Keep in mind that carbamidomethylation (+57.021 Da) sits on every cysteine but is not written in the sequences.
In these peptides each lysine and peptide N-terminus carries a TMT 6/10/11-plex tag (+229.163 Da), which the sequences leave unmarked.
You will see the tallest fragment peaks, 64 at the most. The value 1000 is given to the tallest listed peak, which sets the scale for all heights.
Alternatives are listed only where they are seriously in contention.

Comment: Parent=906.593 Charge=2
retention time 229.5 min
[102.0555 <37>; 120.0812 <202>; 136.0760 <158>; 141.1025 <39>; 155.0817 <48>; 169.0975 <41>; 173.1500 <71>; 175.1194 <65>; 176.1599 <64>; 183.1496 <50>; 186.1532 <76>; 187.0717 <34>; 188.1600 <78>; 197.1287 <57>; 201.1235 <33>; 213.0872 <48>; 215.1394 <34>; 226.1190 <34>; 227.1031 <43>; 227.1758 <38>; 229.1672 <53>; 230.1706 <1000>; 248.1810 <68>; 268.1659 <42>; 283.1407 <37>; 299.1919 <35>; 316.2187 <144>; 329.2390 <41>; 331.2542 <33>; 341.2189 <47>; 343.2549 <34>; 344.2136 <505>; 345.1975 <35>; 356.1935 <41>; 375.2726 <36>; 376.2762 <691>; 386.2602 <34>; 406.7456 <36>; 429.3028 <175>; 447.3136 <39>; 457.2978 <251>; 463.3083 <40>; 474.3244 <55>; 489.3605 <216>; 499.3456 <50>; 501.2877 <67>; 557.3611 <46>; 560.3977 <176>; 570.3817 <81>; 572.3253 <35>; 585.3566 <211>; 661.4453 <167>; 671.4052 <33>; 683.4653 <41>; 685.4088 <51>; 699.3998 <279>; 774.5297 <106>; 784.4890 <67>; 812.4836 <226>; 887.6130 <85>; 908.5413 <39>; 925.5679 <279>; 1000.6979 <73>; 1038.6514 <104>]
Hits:
- NLQNLLILTAIK (0.99)
Theoretical neutral mass: 1811.1650 Da | Order taken from the database: none
Annotation: internal LT-H2O = 197.1287; internal LT = 215.1394; internal LL = 227.1758; intact tag = 230.1706; a1 = 316.2187; internal NLL = 341.2189; b1 = 344.2136; internal LQN = 356.1935; y1 = 376.2762; a2 = 429.3028; b2 = 457.2978; y2 = 489.3605; a3 = 557.3611; y3 = 560.3977; b3 = 585.3566; y4 = 661.4453; a4 = 671.4052; b4 = 699.3998; y5 = 774.5297; a5 = 784.4890; b5 = 812.4836; y6 = 887.6130; b6-NH3 = 908.5413; b6 = 925.5679; y7 = 1000.6979; b7 = 1038.6514

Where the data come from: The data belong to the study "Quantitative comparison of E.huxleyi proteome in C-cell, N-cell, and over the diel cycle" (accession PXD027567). This one is from Emiliania huxleyi. Enzyme: trypsin. The instrument was Q Exactive HF, and the fragmentation method was HCD.